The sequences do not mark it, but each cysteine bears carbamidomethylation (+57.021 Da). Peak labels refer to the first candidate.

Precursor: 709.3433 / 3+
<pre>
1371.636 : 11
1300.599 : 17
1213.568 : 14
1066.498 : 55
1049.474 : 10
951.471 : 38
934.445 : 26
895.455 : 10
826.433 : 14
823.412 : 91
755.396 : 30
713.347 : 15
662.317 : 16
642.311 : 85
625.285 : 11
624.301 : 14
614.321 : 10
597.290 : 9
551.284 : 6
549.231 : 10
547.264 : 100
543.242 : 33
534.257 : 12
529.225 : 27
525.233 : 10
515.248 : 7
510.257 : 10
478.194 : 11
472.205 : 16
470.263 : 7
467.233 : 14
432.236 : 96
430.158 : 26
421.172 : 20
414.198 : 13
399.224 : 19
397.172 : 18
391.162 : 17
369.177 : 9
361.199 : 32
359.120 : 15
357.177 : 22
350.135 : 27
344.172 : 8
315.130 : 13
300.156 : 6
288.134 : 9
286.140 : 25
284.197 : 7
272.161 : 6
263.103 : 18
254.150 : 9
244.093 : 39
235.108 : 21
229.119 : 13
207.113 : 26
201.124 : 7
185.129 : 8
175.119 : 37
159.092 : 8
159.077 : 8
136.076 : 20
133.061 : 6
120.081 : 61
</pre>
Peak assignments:
imm(F) 120.081
imm(Y) 136.076
internal AS 159.077
imm(W) 159.092
y1 175.119
internal IA 185.129
a2 201.124
internal SF-CO 207.113
b2 229.119
internal SF 235.108
internal DQ 244.093
internal IAS-H2O 254.150
internal FD 263.103
internal IAS 272.161
internal AVI 284.197
internal DAV 286.140
internal QDA 315.130
y2-NH3 344.172
internal SFD 350.135
b3 357.177
internal DQD 359.120
y2 361.199
internal FDQ 391.162
internal DAVI 399.224
internal QDAV 414.198
internal ASFD 421.172
internal DQDA 430.158
y3 432.236
y7-H2O++ 467.233
b4 472.205
internal SFDQ 478.194
a5 515.248
b5-H2O 525.233
b5 543.242
y4 547.264
b6-H2O 624.301
b6-NH3 625.285
b6 642.311
b7 755.396
y6 823.412
b8 826.433
b9-H2O 895.455
y7-NH3 934.445
y7 951.471
y8-NH3 1049.474
y8 1066.498
y9 1213.568
y10 1300.599
y11 1371.636
Shortlist:
- LDQDAVIASFDQLYDAWR, 99%
Mods: none | Theoretical neutral mass: 2125.0116 Da | Error: -1.7 ppm | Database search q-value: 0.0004 | Protein: Hyaluronan and proteoglycan link protein 1 (HAPLN1, P10915) | Location: 182-199 | Species: Homo sapiens | Order not fixed by the main ion series: L1-D2, L13-Y14

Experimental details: Taxonomy: Homo sapiens. Experimental condition: material: intervertebral disc; extract: 4M guanidine hydrochloride extract, tryptic peptides; fraction: high pH reversed-phase fraction 2. Digest: trypsin. Fragmentation by HCD; spectra measured on Orbitrap Fusion Lumos.